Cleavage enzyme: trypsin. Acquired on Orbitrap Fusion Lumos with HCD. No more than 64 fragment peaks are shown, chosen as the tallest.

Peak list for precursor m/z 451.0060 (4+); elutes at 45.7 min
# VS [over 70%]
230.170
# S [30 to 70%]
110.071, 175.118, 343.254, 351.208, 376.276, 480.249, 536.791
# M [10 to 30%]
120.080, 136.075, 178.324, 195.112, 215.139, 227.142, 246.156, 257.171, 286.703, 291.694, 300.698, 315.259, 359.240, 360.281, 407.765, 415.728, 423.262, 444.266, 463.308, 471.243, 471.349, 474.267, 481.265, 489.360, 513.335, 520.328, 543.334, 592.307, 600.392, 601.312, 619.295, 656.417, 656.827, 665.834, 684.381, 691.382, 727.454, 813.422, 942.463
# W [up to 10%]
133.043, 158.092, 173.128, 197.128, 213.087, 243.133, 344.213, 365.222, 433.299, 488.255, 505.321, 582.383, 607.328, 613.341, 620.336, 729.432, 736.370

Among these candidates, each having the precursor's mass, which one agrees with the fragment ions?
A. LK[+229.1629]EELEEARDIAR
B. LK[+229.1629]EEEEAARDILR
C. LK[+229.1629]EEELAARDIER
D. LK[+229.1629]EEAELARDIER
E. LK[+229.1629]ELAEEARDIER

A
The b and y ions that match come to 15 for A, 9 for B, 10 for C, 9 for D and 6 for E.

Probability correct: 99%
Peak labels:
175.118: y1 +R
246.156: y2 +A
359.240: y3 +I
474.267: y4 +D
351.208: y6^2+ +AR
415.728: y7^2+ +E
480.249: y8^2+ +E
536.791: y9^2+ +L
601.312: y10^2+ +E
665.834: y11^2+ +E
471.349: b2 +LK[+229.1629]
600.392: b3 +E
300.698: b3^2+
729.432: b4 +E
365.222: b4^2+
158.092: y1-NH3
613.341: y5-NH3
684.381: y6-NH3
813.422: y7-NH3
942.463: y8-NH3
471.243: y8-H2O^2+
592.307: y10-H2O^2+
656.827: y11-H2O^2+
582.383: b3-H2O
291.694: b3-H2O^2+
215.139: int. EL-CO
243.133: int. EL
230.170: intact tag